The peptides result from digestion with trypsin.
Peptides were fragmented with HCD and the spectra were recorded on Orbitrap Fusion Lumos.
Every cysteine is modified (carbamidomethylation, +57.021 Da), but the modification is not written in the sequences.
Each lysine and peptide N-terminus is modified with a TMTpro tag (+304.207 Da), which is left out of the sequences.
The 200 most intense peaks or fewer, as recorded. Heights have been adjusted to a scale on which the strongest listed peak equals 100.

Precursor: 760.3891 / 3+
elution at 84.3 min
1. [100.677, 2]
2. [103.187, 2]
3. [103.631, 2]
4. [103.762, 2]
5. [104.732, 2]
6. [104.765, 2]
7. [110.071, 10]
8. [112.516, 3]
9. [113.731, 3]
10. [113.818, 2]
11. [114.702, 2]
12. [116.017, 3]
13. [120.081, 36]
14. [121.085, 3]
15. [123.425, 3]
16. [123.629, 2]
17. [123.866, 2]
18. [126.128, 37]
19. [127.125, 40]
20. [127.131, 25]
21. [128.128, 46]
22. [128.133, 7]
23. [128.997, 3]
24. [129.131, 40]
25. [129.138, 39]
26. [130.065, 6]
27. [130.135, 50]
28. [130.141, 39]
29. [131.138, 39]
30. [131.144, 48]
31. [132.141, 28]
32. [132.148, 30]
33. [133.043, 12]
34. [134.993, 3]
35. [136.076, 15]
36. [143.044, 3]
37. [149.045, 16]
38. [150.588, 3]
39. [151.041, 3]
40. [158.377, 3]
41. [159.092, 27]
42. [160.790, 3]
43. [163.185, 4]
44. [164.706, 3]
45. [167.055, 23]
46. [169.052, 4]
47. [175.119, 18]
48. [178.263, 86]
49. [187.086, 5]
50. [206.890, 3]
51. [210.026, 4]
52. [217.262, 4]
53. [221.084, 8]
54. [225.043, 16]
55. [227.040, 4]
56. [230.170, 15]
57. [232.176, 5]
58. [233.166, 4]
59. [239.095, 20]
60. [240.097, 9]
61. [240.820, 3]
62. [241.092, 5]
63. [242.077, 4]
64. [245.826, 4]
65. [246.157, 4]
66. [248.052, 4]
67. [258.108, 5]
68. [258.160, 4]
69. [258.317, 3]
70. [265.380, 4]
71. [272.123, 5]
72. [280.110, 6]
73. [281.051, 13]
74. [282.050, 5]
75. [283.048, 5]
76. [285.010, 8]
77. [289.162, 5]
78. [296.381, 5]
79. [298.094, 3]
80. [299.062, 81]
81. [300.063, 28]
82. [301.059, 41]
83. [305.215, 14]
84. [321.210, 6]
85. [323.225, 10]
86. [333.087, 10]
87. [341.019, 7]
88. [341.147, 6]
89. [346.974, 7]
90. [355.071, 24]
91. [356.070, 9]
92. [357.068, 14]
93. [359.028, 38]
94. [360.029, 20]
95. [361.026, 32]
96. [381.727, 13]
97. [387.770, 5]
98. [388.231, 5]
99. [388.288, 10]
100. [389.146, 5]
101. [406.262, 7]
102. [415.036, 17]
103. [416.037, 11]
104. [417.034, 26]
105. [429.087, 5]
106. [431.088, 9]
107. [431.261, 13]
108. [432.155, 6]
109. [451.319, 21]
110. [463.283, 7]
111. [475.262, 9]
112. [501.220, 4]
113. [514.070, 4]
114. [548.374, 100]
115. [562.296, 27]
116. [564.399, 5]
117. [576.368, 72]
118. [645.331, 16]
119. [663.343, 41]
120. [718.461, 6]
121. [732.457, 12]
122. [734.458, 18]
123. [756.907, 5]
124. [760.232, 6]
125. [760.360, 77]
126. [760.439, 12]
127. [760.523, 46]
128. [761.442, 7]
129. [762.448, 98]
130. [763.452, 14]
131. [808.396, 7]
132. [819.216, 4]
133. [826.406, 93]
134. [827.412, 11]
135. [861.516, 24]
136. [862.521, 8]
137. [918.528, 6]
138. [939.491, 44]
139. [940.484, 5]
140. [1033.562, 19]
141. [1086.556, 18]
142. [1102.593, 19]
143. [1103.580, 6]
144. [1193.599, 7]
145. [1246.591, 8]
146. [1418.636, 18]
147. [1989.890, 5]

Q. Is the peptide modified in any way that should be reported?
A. No, none to report.

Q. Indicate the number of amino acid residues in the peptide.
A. Number of residues: 17.

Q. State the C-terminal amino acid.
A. R = arginine.

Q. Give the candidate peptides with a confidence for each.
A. TGLWVGDCFIYTSSVNR (0.99)

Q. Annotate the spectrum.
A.
120.081: immonium F
121.085: immonium F 13C
126.128: reporter ion
127.125: reporter ion
127.131: reporter ion
128.128: reporter ion
128.133: reporter ion
129.131: reporter ion
129.138: reporter ion
130.135: reporter ion
130.141: reporter ion
131.138: reporter ion
131.144: reporter ion
132.141: reporter ion
132.148: reporter ion
133.043: immonium C(cam)
136.076: immonium Y
159.092: immonium W
175.119: y1
272.123: int VGD
289.162: y2
305.215: cleaved tag
333.087: int GDC
388.231: y3
406.262: b1
432.155: int VGDC
463.283: b2
475.262: y4
548.374: a3
562.296: y5
576.368: b3
645.331: y6-H2O
663.343: y6
734.458: a4
762.448: b4
763.452: b4 13C
808.396: y7-H2O
826.406: y7
827.412: y7 13C
861.516: b5
862.521: b5 13C
939.491: y8
1033.562: b7
1086.556: y9
1193.599: b8
1246.591: y10
1418.636: y12

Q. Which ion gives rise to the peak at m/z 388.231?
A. The peak at m/z 388.231 is y3: the last 3 residues (VNR), charge 1+.

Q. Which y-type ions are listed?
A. y1, y2, y3, y4, y5, y6, y7, y8, y9, y10 and y12.

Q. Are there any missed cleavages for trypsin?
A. Zero.